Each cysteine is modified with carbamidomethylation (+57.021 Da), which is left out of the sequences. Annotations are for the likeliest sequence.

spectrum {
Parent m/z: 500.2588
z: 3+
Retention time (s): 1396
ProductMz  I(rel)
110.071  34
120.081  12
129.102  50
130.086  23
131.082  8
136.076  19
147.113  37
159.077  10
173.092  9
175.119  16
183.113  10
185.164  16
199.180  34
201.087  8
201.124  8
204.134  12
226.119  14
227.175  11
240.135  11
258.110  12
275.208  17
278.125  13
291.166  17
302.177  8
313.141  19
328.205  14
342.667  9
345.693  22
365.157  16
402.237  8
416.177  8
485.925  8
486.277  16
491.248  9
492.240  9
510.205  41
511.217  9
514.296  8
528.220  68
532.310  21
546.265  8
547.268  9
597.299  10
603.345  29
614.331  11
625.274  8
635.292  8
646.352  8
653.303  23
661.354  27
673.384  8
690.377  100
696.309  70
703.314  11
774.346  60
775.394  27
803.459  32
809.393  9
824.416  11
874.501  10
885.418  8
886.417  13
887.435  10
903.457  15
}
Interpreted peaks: y(1) +K (147.113) | y(6) (690.377) | y(6)++ (345.693) | y(7) +L (803.459) | y(7)++ (402.237) | b(6) (696.309) | b(7) +L (809.393) | y(1)-H2O (129.102) | y(1)-NH3 (130.086) | immonium F (120.081) | immonium Y (136.076)
Assignment: GNVYFDLKSRGDK
Conf.: favoured
Measured neutral mass: 1497.755 Da

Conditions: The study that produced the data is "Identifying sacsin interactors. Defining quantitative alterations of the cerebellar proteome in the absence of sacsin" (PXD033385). The study covers Homo sapiens and Mus musculus. Recorded for this sample: strain: C57BL/6; material: cerebellum; genotype: wild type; extract: whole tissue lysate (8 M urea); method: Orbitrap Exploris 480. Proteins were cut into peptides with trypsin. Fragmentation by HCD.